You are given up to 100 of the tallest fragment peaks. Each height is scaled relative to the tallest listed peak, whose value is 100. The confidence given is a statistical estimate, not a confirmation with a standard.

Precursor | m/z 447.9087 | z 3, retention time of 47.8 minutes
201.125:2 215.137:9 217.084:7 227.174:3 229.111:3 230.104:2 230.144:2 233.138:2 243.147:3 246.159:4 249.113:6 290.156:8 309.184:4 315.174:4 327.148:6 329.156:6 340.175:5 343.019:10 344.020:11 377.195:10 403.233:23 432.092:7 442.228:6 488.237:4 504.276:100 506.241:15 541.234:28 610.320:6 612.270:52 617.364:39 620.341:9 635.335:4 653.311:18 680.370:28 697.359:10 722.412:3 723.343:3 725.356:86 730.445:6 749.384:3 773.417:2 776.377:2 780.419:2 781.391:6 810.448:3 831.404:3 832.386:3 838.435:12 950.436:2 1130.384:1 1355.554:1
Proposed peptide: DGRPDALITLDR, 0.99
Modified residues: none; Elemental formula: C56H96N18O20; Theoretical neutral mass: 1340.7048 Da; Precursor error: -0.4 ppm; Intensity explained: 65%; Cleavages seen: 6 of 11; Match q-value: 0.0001; Neutral mass: 1340.704 Da; Order not shown by the fragments: D1-R3, P4-D5, L10-R12
Marked peaks: 403.233 [y3]; 504.276 [y4]; 617.364 [y5]; 309.184 [y5 2+]; 730.445 [y6]; 329.156 [b3]; 541.234 [b5]; 612.270 [b6]; 725.356 [b7]; 838.435 [b8]; 697.359 [a7]; 810.448 [a8]; 442.228 [prec-NH3 3+]; 215.137 [IT internal]; 227.174 [LI internal]

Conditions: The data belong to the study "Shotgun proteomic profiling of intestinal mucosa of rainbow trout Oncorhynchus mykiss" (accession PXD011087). The sample comes from Oncorhynchus mykiss. Conditions of this sample: material: posterior intestinal mucosa; treatment: Yersinia ruckeri biotype 1 (CSF007-82) bath exposure; time: 3 days post exposure; extract: FASP tryptic digest. The digestion used trypsin. What were the spectra measured on? TripleTOF 5600.